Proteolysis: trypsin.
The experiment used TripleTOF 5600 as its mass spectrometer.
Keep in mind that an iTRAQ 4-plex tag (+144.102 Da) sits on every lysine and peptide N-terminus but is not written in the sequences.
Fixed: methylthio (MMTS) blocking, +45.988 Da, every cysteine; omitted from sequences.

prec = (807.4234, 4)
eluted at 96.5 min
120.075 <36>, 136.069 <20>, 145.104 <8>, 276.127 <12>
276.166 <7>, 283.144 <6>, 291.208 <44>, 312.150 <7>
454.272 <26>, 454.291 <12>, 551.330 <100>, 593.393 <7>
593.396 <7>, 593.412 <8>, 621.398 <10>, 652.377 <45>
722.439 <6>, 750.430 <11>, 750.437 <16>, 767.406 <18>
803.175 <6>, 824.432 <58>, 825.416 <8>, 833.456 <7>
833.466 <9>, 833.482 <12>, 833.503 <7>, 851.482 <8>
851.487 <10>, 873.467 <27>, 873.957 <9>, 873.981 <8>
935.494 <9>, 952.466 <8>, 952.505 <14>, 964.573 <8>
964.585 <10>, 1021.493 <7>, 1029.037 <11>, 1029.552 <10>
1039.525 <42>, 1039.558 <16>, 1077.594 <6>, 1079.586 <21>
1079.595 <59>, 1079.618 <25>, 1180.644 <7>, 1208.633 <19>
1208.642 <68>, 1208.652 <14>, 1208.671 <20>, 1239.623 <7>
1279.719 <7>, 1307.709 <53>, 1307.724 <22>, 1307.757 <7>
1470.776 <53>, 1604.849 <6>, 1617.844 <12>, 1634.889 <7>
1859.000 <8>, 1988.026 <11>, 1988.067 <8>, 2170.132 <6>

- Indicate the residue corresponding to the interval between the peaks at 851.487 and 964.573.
  Observed 113.086, residue mass 113.084, matched to leucine or isoleucine (L/I).

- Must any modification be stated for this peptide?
  No modifications to list.

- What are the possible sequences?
  KGFETLDEVYFQLESLSQGDTPYK 99%

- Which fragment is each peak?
  y2 454.272
y3 551.330
y3^2 276.166
y4 652.377
y5 767.406
y6 824.432
y8 1039.525
y10 1239.623
b3 621.398
b4 750.437
b5 851.487
b6 964.573
b7 1079.595
b8 1208.642
b9 1307.709
b10 1470.776
b11 1617.844
b12^2 873.467
b13 1859.000
b14 1988.026
y8-18 1021.493
b5-18 833.482
b15-18^2 1029.037
b16-18 2170.132
a3 593.396
a8 1180.644
a9 1279.719
precursor-17^4 803.175

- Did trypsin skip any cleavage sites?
  Missed sites: 1, after K1.